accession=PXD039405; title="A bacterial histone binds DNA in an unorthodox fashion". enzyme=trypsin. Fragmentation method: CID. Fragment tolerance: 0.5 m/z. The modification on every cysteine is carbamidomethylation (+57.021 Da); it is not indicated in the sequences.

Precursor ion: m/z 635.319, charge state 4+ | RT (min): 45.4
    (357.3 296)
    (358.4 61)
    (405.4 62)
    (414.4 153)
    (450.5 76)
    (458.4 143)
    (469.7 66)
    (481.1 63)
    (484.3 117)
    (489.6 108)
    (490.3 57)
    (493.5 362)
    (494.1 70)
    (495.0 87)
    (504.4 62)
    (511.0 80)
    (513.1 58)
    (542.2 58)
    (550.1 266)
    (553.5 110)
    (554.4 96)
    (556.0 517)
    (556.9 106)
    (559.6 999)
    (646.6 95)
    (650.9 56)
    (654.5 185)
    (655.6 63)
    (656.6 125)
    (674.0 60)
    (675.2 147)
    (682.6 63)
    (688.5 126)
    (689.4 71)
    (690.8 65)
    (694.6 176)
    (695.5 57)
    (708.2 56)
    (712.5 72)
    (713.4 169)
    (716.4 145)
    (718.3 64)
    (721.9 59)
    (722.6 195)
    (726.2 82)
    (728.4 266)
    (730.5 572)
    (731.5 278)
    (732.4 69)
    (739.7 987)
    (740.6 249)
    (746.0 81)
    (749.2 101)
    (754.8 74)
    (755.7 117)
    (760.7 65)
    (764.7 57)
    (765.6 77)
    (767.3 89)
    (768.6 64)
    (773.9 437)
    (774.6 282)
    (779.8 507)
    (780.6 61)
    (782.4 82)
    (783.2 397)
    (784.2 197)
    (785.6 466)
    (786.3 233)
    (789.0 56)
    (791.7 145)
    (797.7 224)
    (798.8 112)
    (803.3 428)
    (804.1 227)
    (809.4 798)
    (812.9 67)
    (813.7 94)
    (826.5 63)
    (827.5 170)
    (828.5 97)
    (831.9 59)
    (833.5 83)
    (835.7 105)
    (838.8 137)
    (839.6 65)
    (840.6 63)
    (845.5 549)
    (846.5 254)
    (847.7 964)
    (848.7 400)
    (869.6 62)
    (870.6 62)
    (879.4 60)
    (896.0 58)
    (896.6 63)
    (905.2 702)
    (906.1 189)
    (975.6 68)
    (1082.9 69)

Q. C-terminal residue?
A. The residue is lysine (K).

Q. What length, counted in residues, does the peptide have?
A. It contains 23 residues.

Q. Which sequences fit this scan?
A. IALRAEQSHREGESEDTGNTPIK
How sure: almost certain

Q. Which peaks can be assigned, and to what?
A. 357.3 -> y3, 358.4 -> y3 13C, 458.4 -> y4, 493.5 -> b13^3, 646.6 -> b11^2, 654.5 -> b6, 655.6 -> b6 13C, 675.2 -> b12^2, 712.5 -> y7-18, 713.4 -> y7-17, 730.5 -> y7, 731.5 -> y7 13C, 739.7 -> b13^2, 783.2 -> b14^2, 785.6 -> y21^3, 809.4 -> y22^3, 827.5 -> y8-18, 828.5 -> y8-18 13C, 835.7 -> y15^2, 845.5 -> y8, 846.5 -> y8 13C, 847.7 -> b15^2, 869.6 -> b8, 905.2 -> b16^2

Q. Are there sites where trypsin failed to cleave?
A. Yes: after R4 and R10 (2 in all).

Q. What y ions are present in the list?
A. y3, y4, y7, y8, y15, y21 and y22.